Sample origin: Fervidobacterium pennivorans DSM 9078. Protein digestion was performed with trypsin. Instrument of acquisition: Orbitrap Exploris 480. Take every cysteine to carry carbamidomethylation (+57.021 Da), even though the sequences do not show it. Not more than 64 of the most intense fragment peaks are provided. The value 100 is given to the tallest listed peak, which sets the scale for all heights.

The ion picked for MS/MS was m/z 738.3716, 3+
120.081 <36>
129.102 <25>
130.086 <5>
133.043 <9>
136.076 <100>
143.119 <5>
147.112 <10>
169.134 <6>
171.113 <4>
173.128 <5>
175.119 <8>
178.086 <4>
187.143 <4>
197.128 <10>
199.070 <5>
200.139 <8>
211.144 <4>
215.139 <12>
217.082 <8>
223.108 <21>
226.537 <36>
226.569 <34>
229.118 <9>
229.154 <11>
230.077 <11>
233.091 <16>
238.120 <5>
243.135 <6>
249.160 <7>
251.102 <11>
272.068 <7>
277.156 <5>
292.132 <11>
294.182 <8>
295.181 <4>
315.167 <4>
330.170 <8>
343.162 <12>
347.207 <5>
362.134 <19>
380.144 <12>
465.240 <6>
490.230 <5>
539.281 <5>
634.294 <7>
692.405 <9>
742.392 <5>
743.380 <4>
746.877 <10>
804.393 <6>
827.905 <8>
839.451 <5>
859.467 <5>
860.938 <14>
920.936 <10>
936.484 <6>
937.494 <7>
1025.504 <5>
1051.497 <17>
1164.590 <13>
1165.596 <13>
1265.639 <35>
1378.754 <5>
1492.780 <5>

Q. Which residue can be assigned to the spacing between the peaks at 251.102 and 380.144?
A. The residue matching the gap of 129.042 is glutamate (E), residue mass 129.043.

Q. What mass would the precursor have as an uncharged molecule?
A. M = (m/z − 1.00728) × 3 = 2212.093 Da.

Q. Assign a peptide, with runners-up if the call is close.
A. YSEIIDNITLDEDIREFK
Confidence: 0.99

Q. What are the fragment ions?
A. 120.081 [immonium F] | 129.102 [y1-H2O+] | 130.086 [y1-NH3+] | 136.076 [immonium Y] | 147.112 [y1+] | 187.143 [IT-CO internal] | 197.128 [IT-H2O internal] | 199.070 [SE-H2O internal] | 215.139 [IT internal] | 217.082 [SE internal] | 223.108 [a2+] | 229.118 [ID internal] | 230.077 [DN internal] | 233.091 [b2-H2O+] | 243.135 [EI internal] | 251.102 [b2+] | 277.156 [y2-NH3+] | 294.182 [y2+] | 343.162 [IDN internal] | 362.134 [b3-H2O+] | 380.144 [b3+] | 692.405 [y5+] | 746.877 [y12++] | 804.393 [y13++] | 860.938 [y14++] | 936.484 [y7+] | 937.494 [y7+ M+1] | 1025.504 [y17++] | 1051.497 [y8+] | 1164.590 [y9+] | 1165.596 [y9+ M+1] | 1265.639 [y10+] | 1492.780 [y12+]

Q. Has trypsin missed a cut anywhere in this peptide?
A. Yes, 1; the enzyme did not cut after R15.

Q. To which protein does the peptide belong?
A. DUF4899 domain-containing protein (Ferpe_0066, H9U9N5), residues 42 to 59.

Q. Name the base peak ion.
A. You are looking at immonium Y at m/z 136.076, which corresponds to the immonium ion of tyrosine.

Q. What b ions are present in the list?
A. b2 and b3.